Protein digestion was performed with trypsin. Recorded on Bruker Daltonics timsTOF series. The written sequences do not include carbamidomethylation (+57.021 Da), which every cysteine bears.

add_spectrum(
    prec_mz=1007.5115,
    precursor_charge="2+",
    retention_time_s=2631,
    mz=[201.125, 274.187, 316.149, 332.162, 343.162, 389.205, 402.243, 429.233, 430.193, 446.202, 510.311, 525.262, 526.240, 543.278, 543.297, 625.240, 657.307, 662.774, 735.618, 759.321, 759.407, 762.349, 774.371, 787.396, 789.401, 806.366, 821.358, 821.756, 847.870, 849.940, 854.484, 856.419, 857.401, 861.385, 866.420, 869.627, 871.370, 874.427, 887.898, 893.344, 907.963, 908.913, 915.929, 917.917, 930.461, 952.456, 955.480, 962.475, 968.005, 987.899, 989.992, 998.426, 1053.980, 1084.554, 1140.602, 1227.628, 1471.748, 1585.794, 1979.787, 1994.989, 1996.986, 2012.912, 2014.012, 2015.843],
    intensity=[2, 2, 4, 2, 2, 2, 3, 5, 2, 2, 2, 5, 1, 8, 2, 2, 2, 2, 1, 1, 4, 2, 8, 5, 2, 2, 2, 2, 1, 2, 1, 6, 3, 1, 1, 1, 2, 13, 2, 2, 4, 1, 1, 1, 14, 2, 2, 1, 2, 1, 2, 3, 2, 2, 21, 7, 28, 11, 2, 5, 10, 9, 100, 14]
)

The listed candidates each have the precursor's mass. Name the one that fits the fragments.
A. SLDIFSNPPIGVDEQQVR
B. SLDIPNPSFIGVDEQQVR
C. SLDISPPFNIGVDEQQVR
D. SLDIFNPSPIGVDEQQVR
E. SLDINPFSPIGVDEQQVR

The answer is E, SLDINPFSPIGVDEQQVR. Matched b and y ions stand at 12 for A, 10 for B, 10 for C, 14 for D and 16 for E.

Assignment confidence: 99%
Assignments:
mz,ion
2014.01,prec
1471.75,y13
1140.60,y10
930.46,y8
874.43,b8
1585.79,y14
543.28,b5
774.37,y6
1227.63,y11
856.42,b8-H2O
429.23,b4
787.40,b7
525.26,b5-H2O
316.15,b3
402.24,y3
857.40,b8-NH3
1084.55,b10
849.94,y15(2+)
446.20,internal-NPFS
343.16,internal-DIN
274.19,y2
332.16,internal-PFS
955.48,y17-NH3(2+)
201.13,b2